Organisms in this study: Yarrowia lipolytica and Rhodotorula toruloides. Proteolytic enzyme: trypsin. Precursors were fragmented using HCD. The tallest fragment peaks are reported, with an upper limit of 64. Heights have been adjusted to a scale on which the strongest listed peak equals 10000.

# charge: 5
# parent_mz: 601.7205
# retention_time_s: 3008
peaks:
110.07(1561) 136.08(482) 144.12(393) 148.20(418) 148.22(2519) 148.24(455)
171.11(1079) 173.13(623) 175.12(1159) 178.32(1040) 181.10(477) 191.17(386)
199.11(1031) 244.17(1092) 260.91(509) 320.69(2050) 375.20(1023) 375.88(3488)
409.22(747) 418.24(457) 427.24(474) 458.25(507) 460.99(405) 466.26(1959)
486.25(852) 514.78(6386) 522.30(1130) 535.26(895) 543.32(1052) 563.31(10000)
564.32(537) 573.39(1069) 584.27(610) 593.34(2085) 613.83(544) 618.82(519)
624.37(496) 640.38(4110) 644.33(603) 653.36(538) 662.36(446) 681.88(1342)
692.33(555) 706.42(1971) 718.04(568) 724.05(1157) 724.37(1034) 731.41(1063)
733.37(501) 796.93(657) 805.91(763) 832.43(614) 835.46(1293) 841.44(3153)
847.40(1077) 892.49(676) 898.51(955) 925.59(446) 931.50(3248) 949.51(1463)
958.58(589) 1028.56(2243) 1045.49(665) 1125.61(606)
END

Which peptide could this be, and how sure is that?
SLAHLALEGGPTPAHSAAPTPPPGHPPSALR [very high, 99%]

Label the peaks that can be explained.
175.12  y1+
543.32  y5+
640.38  y6+
320.69  y6++
931.50  y9+
466.26  y9++
1028.56  y10+
514.78  y10++
1125.61  y11+
563.31  y11++
375.88  y11+++
613.83  y12++
662.36  y13++
724.05  y23+++
409.22  b4+
522.30  b5+
593.34  b6+
706.42  b7+
835.46  b8+
418.24  b8++
892.49  b9+
949.51  b10+
805.91  b17++
841.44  b18++
724.37  b23+++
653.36  y13-H2O++
832.43  b18-H2O++
173.13  a2+
244.17  a3+
171.11  int. PT-CO
181.10  int. PT-H2O
199.11  int. PT
486.25  int. PPPGH
535.26  int. PAHSAA
110.07  imm H

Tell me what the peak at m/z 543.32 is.
m/z 543.32 = y5+; the last 5 residues (PSALR), charge 1+.

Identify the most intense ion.
The peak at m/z 563.31 is y11++: the last 11 residues (PPPGHPPSALR), charge 2+.

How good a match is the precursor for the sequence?
Error in ppm: -0.6 (calculated m/z 601.7209).

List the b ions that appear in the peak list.
b4, b5, b6, b7, b8, b9, b10, b17, b18 and b23.